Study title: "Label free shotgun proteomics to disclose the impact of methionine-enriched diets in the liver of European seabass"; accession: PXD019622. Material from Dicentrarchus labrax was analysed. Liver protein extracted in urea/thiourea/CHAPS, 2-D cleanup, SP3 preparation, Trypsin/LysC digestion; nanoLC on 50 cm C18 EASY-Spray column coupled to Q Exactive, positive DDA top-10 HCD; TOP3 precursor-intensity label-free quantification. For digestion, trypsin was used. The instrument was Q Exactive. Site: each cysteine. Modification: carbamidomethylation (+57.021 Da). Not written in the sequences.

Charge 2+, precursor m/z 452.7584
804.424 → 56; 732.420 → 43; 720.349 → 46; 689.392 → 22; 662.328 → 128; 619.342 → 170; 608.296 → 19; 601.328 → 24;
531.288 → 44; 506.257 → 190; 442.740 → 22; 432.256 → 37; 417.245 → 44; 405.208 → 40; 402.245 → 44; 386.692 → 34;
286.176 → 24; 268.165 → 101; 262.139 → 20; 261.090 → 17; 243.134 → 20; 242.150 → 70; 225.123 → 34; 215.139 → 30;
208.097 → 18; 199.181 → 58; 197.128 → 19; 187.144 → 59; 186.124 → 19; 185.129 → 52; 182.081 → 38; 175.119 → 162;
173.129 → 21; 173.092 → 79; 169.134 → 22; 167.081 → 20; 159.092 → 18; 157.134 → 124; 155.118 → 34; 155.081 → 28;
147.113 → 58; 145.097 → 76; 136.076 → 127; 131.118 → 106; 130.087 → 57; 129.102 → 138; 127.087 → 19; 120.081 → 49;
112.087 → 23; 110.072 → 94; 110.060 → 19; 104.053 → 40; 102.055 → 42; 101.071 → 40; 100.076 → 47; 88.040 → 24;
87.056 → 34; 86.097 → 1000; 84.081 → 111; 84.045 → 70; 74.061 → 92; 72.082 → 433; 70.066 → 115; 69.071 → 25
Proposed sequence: ATILTTER [confident, 99%]
Chemical formula: C38H69N11O14 | Monoisotopic mass: 903.5025 Da | Share of listed intensity explained: 47% | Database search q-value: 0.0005 | Protein: Pre-mRNA-processing factor 19 (prpf19, A0A8P4GTV2) | Organism: Dicentrarchus labrax | Observed mass: 903.502 Da | Order taken from the database: T6-E7
Fragment assignments:
804.424 → 56 = n/a; 732.420 → 43 = y6; 720.349 → 46 = n/a; 689.392 → 22 = n/a; 662.328 → 128 = n/a; 619.342 → 170 = y5; 608.296 → 19 = n/a; 601.328 → 24 = y5-H2O;
531.288 → 44 = n/a; 506.257 → 190 = y4; 442.740 → 22 = n/a; 432.256 → 37 = n/a; 417.245 → 44 = y7²⁺; 405.208 → 40 = y3; 402.245 → 44 = n/a; 386.692 → 34 = n/a;
286.176 → 24 = b3; 268.165 → 101 = b3-H2O; 262.139 → 20 = n/a; 261.090 → 17 = n/a; 243.134 → 20 = n/a; 242.150 → 70 = n/a; 225.123 → 34 = n/a; 215.139 → 30 = internal TI;
208.097 → 18 = n/a; 199.181 → 58 = n/a; 197.128 → 19 = internal TI-H2O; 187.144 → 59 = internal TI-CO; 186.124 → 19 = n/a; 185.129 → 52 = n/a; 182.081 → 38 = n/a; 175.119 → 162 = y1;
173.129 → 21 = n/a; 173.092 → 79 = b2; 169.134 → 22 = n/a; 167.081 → 20 = n/a; 159.092 → 18 = n/a; 157.134 → 124 = n/a; 155.118 → 34 = n/a; 155.081 → 28 = b2-H2O;
147.113 → 58 = n/a; 145.097 → 76 = a2; 136.076 → 127 = n/a; 131.118 → 106 = n/a; 130.087 → 57 = n/a; 129.102 → 138 = n/a; 127.087 → 19 = n/a; 120.081 → 49 = n/a;
112.087 → 23 = imm R-NH3; 110.072 → 94 = n/a; 110.060 → 19 = n/a; 104.053 → 40 = n/a; 102.055 → 42 = imm E; 101.071 → 40 = n/a; 100.076 → 47 = n/a; 88.040 → 24 = n/a;
87.056 → 34 = n/a; 86.097 → 1000 = imm L/I; 84.081 → 111 = n/a; 84.045 → 70 = imm E-H2O; 74.061 → 92 = imm T; 72.082 → 433 = n/a; 70.066 → 115 = n/a; 69.071 → 25 = n/a